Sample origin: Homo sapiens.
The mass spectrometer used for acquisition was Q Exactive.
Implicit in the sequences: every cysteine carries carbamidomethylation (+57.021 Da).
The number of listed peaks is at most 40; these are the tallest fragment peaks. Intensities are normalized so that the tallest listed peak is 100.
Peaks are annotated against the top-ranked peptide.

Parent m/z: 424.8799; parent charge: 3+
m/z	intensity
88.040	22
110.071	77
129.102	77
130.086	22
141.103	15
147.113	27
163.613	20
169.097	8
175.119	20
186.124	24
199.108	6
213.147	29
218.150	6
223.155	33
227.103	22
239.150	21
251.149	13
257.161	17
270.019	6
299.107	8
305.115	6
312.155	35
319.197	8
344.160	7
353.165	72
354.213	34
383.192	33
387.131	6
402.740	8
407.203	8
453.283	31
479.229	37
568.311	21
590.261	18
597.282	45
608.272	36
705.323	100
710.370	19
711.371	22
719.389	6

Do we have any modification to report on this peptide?
Nope.

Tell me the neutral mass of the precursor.
1271.618 Da. Working: subtract the proton mass 1.00728 from the m/z, then multiply by 3.

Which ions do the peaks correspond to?
147.113 y1
218.150 y2
319.197 y3
479.229 y4
608.272 y5
705.323 y6
353.165 y6++
186.124 b2
257.161 b3
354.213 b4
453.283 b5
568.311 b6
129.102 y1-H2O
130.086 y1-NH3
590.261 y5-H2O
344.160 y6-H2O++
169.097 b2-NH3
239.150 b3-H2O
199.108 int PE-CO
227.103 int PE
312.155 int PVD
383.192 int APVD
387.131 int PEC
88.040 imm D

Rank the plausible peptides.
GKAPVDPECTAK
Chance of being right: 0.99

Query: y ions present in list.
y1, y2, y3, y4, y5 and y6.